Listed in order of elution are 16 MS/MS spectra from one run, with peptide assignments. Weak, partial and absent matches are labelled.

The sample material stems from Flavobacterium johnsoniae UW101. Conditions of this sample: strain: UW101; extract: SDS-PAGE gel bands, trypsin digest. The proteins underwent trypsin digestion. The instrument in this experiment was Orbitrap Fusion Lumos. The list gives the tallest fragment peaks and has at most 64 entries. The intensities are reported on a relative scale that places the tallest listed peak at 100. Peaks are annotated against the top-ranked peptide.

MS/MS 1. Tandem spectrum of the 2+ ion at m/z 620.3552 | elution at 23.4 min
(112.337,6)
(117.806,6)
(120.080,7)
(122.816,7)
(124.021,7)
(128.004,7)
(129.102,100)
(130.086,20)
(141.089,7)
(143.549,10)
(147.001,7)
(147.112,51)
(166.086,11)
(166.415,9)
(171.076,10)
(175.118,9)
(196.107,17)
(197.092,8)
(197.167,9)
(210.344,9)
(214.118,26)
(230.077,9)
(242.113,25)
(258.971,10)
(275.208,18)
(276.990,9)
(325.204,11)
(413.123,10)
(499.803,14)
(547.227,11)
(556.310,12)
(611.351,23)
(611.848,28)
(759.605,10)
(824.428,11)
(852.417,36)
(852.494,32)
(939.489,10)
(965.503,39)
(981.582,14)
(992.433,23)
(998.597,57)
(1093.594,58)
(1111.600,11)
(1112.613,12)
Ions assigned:
y1-H2O	129.102
y1-NH3	130.086
y1	147.112
a2	214.118
b2	242.113
y2	275.208
y8²⁺	499.803
precursor-H2O²⁺	611.351
precursor-NH3²⁺	611.848
a7	824.428
b7	852.417
b8	965.503
y8	998.597
b9	1093.594
Proposed peptides:
- (+26)-NTPDRLEIKK, 35%
- something else, 65%

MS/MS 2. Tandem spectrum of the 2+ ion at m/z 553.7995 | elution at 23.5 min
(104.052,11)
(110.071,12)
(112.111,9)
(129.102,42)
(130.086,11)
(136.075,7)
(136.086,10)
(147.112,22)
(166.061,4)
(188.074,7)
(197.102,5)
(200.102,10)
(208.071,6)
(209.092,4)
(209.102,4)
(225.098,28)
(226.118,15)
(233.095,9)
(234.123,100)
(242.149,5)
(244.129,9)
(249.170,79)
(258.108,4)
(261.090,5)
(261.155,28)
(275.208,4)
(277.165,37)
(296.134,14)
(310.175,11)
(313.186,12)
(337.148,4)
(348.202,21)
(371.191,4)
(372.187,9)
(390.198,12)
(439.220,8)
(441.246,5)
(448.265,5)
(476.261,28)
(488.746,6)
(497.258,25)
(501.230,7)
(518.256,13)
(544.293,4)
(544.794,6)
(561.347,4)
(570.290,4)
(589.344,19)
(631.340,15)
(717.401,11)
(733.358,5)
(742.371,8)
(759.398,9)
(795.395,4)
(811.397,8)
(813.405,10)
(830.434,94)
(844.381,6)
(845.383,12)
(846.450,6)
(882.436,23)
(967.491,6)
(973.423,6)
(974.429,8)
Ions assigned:
imm(H)	110.071
a1	112.111
y1-H2O	129.102
y1-NH3	130.086
y1	147.112
AQ internal	200.102
HA internal	209.102
QI internal	242.149
y2-NH3	244.129
a2	249.170
QE internal	258.108
y2	261.155
b2	277.165
AQI internal	313.186
b3	348.202
IQE internal	371.191
y3-H2O	372.187
y3	390.198
AQIQ internal	441.246
a4	448.265
b4	476.261
y4-NH3	501.230
y4	518.256
precursor-H2O²⁺	544.794
a5	561.347
b5	589.344
y5	631.340
b6	717.401
y6-NH3	742.371
y6	759.398
y7-NH3	813.405
y7	830.434
b7	846.450
y8	967.491
Proposed peptides:
- (+26)-IHAQIQENK, 80%
- something else, 20%

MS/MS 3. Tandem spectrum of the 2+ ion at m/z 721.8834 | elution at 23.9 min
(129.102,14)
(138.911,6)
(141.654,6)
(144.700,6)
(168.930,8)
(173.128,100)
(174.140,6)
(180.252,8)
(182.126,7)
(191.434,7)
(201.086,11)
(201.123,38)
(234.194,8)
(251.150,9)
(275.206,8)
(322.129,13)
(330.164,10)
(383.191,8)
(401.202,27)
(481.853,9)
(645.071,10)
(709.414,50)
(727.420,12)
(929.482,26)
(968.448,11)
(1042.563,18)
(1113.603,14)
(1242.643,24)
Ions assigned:
y1-H2O	129.102
a2	173.128
EA internal	201.086
b2	201.123
HI internal	251.150
y2	275.206
b3	330.164
b4-H2O	383.191
b4	401.202
y5	727.420
y7	929.482
y8	1042.563
y9	1113.603
y10	1242.643
Proposed peptides:
- TVEAISDW(ox)HIKK, 65%
- TVEAISDWH(ox)IKK, 5%
- something else, 30%
Too few site-determining ions to place the modification firmly.

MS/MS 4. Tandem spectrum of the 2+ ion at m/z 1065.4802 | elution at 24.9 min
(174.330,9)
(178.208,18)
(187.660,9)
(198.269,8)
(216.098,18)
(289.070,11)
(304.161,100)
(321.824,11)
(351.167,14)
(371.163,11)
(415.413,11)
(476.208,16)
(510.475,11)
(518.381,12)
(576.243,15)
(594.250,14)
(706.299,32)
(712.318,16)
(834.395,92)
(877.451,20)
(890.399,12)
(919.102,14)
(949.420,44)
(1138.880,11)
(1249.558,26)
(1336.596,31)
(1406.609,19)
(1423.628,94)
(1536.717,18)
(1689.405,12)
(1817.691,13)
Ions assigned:
b3	216.098
y2	304.161
y4	476.208
b7-H2O	576.243
b7	594.250
y6	706.299
y13²⁺	712.318
y7	834.395
y8	949.420
y11	1249.558
y12	1336.596
y13-NH3	1406.609
y13	1423.628
y14	1536.717
Proposed peptides:
- SAGYSGAISSSNVN(deam)KTEGDER, 98%
PTMs: deamidation on N14; Cleavages seen: 10 of 20; Source protein: Hypothetical lipoprotein (Fjoh_0823, A5FLQ8); Species: Flavobacterium johnsoniae; Residues whose order the peaks leave open: S1-G3, Y4-A7, S11-V13, T16-E17, G18-D19, E20-R21

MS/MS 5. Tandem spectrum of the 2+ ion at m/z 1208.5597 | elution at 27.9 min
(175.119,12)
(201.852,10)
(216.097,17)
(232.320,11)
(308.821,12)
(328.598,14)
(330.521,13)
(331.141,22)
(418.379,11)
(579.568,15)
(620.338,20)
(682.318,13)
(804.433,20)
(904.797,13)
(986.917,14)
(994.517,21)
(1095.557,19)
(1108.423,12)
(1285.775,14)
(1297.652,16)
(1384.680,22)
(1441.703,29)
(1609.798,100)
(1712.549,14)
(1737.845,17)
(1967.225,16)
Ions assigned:
y1	175.119
b2	216.097
y6	620.338
y10	994.517
y11	1095.557
y13	1297.652
y14	1384.680
y15	1441.703
y17	1609.798
y18	1737.845
Proposed peptides:
- TNSFNDQPAGSTTTTTTASGTTVR, 90%
PTMs: none; Cleavages seen: 10 of 23; Source protein: Porin (Fjoh_1779, A5FJ03); Species: Flavobacterium johnsoniae; Residues whose order the peaks leave open: T1-N2, S3-D6, P8-A9, T15-A18, S19-V23

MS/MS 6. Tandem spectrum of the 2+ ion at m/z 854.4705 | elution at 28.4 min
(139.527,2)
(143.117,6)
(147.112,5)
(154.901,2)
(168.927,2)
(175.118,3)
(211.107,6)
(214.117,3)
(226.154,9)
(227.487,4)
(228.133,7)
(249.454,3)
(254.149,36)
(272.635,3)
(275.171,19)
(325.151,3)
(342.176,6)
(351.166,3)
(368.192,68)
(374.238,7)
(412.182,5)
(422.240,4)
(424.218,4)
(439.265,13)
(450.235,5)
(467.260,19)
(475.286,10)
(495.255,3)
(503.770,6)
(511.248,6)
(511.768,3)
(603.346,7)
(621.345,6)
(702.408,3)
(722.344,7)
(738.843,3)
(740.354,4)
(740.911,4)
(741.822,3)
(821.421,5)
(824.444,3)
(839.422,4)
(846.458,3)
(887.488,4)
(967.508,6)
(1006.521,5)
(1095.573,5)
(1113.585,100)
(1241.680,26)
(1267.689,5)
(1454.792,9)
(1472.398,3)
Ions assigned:
y1	147.112
NV internal	214.117
a2	226.154
VQ internal	228.133
b2	254.149
y3	275.171
QNV internal	342.176
b3-NH3	351.166
b3	368.192
y4	374.238
PENA internal	412.182
a4	439.265
b4-NH3	450.235
b4	467.260
y5	475.286
b9-NH3²⁺	495.255
b9²⁺	503.770
PENAV internal	511.248
y6	603.346
y12²⁺	621.345
y7	702.408
y9	887.488
b9	1006.521
y11-H2O	1095.573
y11	1113.585
y12	1241.680
y14	1454.792
Proposed peptides:
- (+26)-VQNVKPENAVQTVGAK, 85%
- something else, 15%
PTMs: an acetaldehyde adduct on the N-terminus; Cleavages seen: 11 of 15; Source protein: TonB-dependent siderophore receptor (Fjoh_2280, A5FHK7); Species: Flavobacterium johnsoniae; Residues whose order the peaks leave open: V1-Q2, P6-E7, N8-A9, G14-A15

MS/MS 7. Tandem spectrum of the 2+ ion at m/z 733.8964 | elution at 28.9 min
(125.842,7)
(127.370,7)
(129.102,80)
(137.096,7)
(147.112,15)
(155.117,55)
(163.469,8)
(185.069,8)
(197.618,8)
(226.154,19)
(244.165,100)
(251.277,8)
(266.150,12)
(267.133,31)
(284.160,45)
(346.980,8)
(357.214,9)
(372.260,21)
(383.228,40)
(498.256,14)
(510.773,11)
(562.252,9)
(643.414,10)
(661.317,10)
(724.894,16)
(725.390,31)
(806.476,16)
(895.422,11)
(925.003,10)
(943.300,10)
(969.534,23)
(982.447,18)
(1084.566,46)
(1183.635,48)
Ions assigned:
y1-H2O	129.102
y1	147.112
y2-H2O	226.154
y2	244.165
b2-H2O	266.150
b2-NH3	267.133
b2	284.160
y3	372.260
b3	383.228
b4	498.256
y6	643.414
b5	661.317
precursor-H2O²⁺	724.894
precursor-NH3²⁺	725.390
y7	806.476
b7	895.422
y8	969.534
b8	982.447
y9	1084.566
y10	1183.635
Proposed peptides:
- (+26)-EKVDYYASIKPK, 90%
PTMs: an acetaldehyde adduct on the N-terminus; Cleavages seen: 10 of 11; Source protein: peptidylprolyl isomerase (Fjoh_2368, A5FHC0); Species: Flavobacterium johnsoniae; Residues whose order the peaks leave open: E1-K2

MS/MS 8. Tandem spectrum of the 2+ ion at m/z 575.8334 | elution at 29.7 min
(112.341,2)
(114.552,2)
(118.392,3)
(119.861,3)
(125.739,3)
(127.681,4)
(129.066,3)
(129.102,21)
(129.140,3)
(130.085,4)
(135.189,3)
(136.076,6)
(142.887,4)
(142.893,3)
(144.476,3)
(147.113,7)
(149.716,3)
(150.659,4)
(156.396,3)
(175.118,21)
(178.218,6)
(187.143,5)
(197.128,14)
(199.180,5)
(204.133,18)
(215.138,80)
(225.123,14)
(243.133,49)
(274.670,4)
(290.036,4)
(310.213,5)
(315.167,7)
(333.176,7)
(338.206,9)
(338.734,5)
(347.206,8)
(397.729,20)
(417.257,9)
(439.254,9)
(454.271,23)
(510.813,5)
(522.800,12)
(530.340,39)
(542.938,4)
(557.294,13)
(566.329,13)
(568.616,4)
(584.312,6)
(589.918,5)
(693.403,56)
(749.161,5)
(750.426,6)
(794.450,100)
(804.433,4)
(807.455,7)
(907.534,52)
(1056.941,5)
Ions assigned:
imm(Y)	136.076
y1	175.118
a2	215.138
b2-H2O	225.123
b2	243.133
b3-H2O	338.206
y5²⁺	347.206
y6²⁺	397.729
y3	417.257
b4-H2O	439.254
y7²⁺	454.271
y8²⁺	510.813
y4	530.340
precursor-H2O²⁺	566.329
y5	693.403
y6	794.450
y7	907.534
Proposed peptides:
- ELLTYINKR at M+1, 99%
PTMs: none; Cleavages seen: 7 of 8; Source protein: Outer membrane chaperone Skp (OmpH) (Fjoh_0599, A5FMC9); Species: Flavobacterium johnsoniae; Residues whose order the peaks leave open: N7-K8

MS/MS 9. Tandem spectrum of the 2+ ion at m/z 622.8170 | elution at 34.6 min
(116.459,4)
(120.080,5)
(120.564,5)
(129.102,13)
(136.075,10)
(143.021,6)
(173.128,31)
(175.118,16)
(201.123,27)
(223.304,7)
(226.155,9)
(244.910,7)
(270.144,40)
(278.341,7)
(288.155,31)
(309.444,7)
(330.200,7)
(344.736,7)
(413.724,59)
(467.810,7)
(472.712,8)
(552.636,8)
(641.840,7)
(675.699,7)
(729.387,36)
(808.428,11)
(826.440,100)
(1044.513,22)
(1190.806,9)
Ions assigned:
a2	173.128
y1	175.118
b2	201.123
b3-H2O	270.144
b3	288.155
y8²⁺	413.724
y7	729.387
y8-H2O	808.428
y8	826.440
y10	1044.513
Proposed peptides:
- SLSMPPGTALDR, 90%
PTMs: none; Cleavages seen: 5 of 11; Source protein: Transporter, hydrophobe/amphiphile efflux-1 (HAE1) family (Fjoh_3227, A5FEW6); Species: Flavobacterium johnsoniae; Residues whose order the peaks leave open: S1-L2, P6-D11

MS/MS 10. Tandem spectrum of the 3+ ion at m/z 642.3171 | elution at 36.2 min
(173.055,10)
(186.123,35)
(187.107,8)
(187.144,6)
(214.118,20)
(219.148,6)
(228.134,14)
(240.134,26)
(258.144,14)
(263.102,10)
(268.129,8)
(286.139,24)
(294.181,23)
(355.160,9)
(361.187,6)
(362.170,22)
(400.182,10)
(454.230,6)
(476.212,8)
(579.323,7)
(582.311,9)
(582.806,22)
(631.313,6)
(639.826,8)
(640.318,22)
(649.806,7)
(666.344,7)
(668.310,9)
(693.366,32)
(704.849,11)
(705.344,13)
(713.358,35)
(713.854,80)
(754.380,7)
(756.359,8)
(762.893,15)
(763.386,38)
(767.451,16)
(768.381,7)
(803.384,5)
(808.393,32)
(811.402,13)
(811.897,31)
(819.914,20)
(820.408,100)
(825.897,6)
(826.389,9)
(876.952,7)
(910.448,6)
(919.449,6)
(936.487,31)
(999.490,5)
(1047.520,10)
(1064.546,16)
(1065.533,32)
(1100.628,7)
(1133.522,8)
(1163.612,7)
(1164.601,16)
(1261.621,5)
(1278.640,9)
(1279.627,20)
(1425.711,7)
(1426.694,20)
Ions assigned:
b2	173.055
NV-CO internal	186.123
NV internal	214.118
IN internal	228.134
a3	258.144
FD internal	263.102
b3-H2O	268.129
b3	286.139
y2	294.181
NVF internal	361.187
VFD internal	362.170
b4	400.182
NVFD internal	476.212
y4	579.323
y9²⁺	582.806
y10-H2O²⁺	631.313
y10²⁺	640.318
y5	693.366
y11-H2O²⁺	704.849
y11-NH3²⁺	705.344
y11²⁺	713.854
y12-H2O²⁺	754.380
y12²⁺	763.386
y6	808.393
y13-H2O²⁺	811.402
y13-NH3²⁺	811.897
y13²⁺	820.408
y14²⁺	876.952
y7	936.487
y8-H2O	1047.520
y8	1065.533
y9	1164.601
y10-H2O	1261.621
y10	1279.627
y11	1426.694
Proposed peptides:
- DGINVFDVQ(deam)KDNREFK, 90%
- DGIN(deam)VFDVQKDNREFK, 5%
Too few site-determining ions to place the modification firmly.
PTMs: deamidation on Q9; Cleavages seen: 12 of 15; Source protein: Porin (Fjoh_1779, A5FJ03); Species: Flavobacterium johnsoniae; Residues whose order the peaks leave open: D1-G2, R13-E14, F15-K16

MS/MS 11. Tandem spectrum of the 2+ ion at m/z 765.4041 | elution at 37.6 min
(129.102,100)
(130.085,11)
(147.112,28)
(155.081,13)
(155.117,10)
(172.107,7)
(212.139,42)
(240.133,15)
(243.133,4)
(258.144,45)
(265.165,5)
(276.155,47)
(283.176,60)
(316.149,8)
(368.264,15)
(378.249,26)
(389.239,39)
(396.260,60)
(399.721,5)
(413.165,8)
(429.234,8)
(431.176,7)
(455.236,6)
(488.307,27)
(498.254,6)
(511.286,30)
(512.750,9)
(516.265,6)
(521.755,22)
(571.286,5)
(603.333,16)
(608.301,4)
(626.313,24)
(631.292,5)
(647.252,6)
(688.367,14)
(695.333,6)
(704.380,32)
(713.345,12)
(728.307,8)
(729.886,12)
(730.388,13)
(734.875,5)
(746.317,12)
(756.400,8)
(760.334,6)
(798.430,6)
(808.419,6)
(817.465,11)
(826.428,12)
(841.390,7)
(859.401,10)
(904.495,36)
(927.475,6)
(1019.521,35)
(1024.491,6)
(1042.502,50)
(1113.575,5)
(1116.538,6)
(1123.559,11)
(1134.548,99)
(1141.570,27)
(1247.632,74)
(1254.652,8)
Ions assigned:
y1-H2O	129.102
y1-NH3	130.085
y1	147.112
b2	155.081
IE internal	243.133
y2-H2O	258.144
b3-H2O	265.165
y2	276.155
b3	283.176
DSI internal	316.149
a4	368.264
b4-H2O	378.249
y3	389.239
b4	396.260
ITDV internal	429.234
LDDS internal	431.176
b9-H2O²⁺	455.236
y4	488.307
b5	511.286
b10-H2O²⁺	512.750
b10²⁺	521.755
b11²⁺	571.286
y5	603.333
b6-H2O	608.301
b6	626.313
y12²⁺	688.367
b7-H2O	695.333
y6	704.380
b7	713.345
precursor-H2O²⁺	756.400
a8	798.430
b8-H2O	808.419
y7	817.465
b8	826.428
y8	904.495
b9	927.475
y9	1019.521
b10-H2O	1024.491
b10	1042.502
a11	1113.575
y10-H2O	1116.538
b11-H2O	1123.559
y10	1134.548
b11	1141.570
y11	1247.632
b12	1254.652
Proposed peptides:
- (+26)-AGKLDDSITDVIEK, 65%
- something else, 35%

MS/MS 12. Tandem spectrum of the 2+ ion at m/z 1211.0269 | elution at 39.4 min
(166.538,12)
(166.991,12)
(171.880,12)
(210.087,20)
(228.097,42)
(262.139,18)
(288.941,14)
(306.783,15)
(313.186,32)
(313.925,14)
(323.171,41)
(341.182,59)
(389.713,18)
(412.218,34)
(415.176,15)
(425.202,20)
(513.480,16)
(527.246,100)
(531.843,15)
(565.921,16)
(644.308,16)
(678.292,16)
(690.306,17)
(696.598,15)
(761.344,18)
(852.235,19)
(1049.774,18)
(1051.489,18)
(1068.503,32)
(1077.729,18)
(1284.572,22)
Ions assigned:
b3-H2O	210.087
b3	228.097
y2	262.139
a4	313.186
b4-H2O	323.171
b4	341.182
b5	412.218
y3	425.202
b6	527.246
PDKMTA internal	644.308
b7	690.306
b8	761.344
y9	1068.503
y11	1284.572
Proposed peptides:
- (+26)-GGSIADYAFNDSEPDKMTAYDK, 40%
- something else, 60%

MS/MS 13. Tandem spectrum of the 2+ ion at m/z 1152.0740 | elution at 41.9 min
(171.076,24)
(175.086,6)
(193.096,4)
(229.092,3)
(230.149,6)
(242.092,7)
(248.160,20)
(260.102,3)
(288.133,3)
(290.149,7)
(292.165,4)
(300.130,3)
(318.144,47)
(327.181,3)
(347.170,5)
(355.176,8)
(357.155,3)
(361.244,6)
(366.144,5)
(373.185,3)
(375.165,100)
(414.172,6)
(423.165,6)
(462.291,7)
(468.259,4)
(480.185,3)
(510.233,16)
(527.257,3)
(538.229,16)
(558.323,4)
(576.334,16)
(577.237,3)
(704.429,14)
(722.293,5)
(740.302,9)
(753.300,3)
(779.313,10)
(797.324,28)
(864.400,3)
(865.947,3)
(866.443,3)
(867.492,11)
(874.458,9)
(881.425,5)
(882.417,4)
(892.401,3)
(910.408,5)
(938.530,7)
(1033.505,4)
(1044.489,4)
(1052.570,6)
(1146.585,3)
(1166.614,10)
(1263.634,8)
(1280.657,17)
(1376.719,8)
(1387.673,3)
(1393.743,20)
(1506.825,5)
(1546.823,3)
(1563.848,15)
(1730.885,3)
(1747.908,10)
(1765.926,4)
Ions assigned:
NN internal	229.092
y2-H2O	230.149
y2	248.160
YK internal	292.165
NNA internal	300.130
y3	361.244
NNNA internal	414.172
y4	462.291
y5-H2O	558.323
y5	576.334
y6	704.429
b6-H2O	722.293
b6	740.302
b7-H2O	779.313
b7	797.324
y7	867.492
a8	882.417
b8-H2O	892.401
b8	910.408
y8	938.530
y9	1052.570
y10	1166.614
y11-NH3	1263.634
y11	1280.657
y12-NH3	1376.719
y12	1393.743
y13	1506.825
y14-NH3	1546.823
y14	1563.848
Proposed peptides:
- (ac)-SGFGYWGILNNNAYKNTITK, 75%
- something else, 25%

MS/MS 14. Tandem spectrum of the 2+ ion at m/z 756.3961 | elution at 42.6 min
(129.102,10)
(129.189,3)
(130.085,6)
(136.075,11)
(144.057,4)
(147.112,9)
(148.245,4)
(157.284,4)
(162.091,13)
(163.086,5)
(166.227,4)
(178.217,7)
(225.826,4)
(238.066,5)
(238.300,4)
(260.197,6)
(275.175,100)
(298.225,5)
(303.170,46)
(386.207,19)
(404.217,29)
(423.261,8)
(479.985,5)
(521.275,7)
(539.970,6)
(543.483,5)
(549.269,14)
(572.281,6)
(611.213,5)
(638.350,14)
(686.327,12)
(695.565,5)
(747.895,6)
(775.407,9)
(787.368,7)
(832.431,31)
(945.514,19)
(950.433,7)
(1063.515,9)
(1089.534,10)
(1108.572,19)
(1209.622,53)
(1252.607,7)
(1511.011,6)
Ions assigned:
y1-H2O	129.102
y1-NH3	130.085
imm(Y)	136.075
y1	147.112
a1	162.091
y2	260.197
a2	275.175
b2	303.170
b3-H2O	386.207
b3	404.217
y3	423.261
b4-H2O	549.269
y5	638.350
y6	775.407
y7	832.431
y8	945.514
b9	1089.534
y9	1108.572
y10	1209.622
b10	1252.607
Proposed peptides:
- (+26)-YLTYLGHSQYLK, 80%
- something else, 20%

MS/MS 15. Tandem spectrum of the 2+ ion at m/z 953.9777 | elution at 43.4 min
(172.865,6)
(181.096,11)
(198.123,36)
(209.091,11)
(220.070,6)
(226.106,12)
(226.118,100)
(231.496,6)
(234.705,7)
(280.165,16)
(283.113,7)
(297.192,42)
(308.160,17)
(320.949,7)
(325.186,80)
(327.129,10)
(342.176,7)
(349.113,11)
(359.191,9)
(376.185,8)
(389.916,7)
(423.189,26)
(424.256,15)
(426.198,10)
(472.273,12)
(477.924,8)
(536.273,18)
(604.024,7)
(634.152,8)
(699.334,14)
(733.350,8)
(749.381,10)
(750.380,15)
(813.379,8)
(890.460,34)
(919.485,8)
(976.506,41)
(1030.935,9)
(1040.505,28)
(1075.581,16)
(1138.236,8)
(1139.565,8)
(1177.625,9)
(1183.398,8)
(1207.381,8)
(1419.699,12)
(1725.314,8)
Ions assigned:
a2	198.123
b2-NH3	209.091
b2	226.118
a3	297.192
b3-NH3	308.160
b3	325.186
GGIN internal	342.176
y3-CH4SO	359.191
y3	423.189
b4	424.256
y4-CH4SO	472.273
y4	536.273
y5	699.334
y13-H2O²⁺	733.350
y6-CH4SO	749.381
b7-H2O	750.380
y6	813.379
y8-CH4SO	919.485
y9-CH4SO	976.506
y9	1040.505
y10-CH4SO	1075.581
y10	1139.565
y13-CH4SO	1419.699
Proposed peptides:
- (+26)-QAVVDQTVGGINYLM(ox)EK, 90%
PTMs: an acetaldehyde adduct on the N-terminus and oxidation on M15; Cleavages seen: 9 of 16; Source protein: Dihydrolipoyl dehydrogenase (Fjoh_2133, A5FI10); Species: Flavobacterium johnsoniae; Residues whose order the peaks leave open: Q1-A2, D5-T7, G9-I11, M15-K17

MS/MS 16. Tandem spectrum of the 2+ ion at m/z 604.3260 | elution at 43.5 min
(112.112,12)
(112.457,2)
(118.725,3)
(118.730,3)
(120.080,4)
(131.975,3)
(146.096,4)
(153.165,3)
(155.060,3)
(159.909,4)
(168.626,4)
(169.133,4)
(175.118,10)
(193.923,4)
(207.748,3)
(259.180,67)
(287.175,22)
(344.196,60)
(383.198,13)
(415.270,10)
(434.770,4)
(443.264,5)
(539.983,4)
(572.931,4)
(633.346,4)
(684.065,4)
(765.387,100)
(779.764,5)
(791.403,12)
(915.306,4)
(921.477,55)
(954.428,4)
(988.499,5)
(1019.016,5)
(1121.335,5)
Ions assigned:
imm(F)	120.080
a1	146.096
y1	175.118
a2	259.180
b2	287.175
b3	344.196
y6²⁺	383.198
a4	415.270
b4	443.264
y6	765.387
y8	921.477
Proposed peptides:
- (+26)-FLGVPSYKDR, 35%
- something else, 65%